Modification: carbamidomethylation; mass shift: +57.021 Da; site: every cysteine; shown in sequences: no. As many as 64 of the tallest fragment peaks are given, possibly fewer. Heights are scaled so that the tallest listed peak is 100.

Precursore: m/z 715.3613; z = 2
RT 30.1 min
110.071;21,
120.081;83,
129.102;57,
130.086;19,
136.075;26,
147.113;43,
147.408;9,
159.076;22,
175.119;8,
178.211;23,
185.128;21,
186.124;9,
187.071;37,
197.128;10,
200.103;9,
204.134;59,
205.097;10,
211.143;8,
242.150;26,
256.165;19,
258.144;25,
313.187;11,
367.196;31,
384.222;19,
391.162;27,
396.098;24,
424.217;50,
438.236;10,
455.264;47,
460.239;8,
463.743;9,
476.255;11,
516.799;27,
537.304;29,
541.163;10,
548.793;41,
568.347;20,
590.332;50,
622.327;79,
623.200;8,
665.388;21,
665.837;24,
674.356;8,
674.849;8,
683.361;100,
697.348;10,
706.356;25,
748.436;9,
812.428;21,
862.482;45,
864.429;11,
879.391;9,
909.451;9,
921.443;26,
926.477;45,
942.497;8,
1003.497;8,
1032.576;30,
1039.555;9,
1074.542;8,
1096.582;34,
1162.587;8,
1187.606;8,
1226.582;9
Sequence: GEFGLNM(ox)KLGYGK
Estimated probability: 0.99
Molecular formula: C64H100N16O19S
Precursor mass error: +0.6 ppm
Matched intensity: 70%
Cleavages seen: 11 of 12
Ions assigned:
120.081 → immonium F
129.102 → y1-H2O
130.086 → y1-NH3
136.075 → immonium Y
147.113 → y1
159.076 → a2
186.124 → y2-H2O
187.071 → b2
204.134 → y2
205.097 → internal FG
367.196 → y3
391.162 → b4
424.217 → y4
463.743 → y8++
516.799 → y10-CH4SO++
537.304 → y5
548.793 → y10++
590.332 → y11-CH4SO++
622.327 → y11++
665.388 → y6
683.361 → precursor-CH4SO++
706.356 → precursor-H2O++
748.436 → y7-CH4SO
812.428 → y7
862.482 → y8-CH4SO
909.451 → y8-NH3
926.477 → y8
942.497 → b9-CH4SO
1032.576 → y10-CH4SO
1039.555 → y9
1096.582 → y10
1162.587 → b11-CH4SO
1226.582 → b11

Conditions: Experimental condition: run type: standard; material: synthetic tryptic peptide pool. Fragmentation was carried out by HCD, with Orbitrap Fusion ETD as the instrument. The peptides are synthetic standards.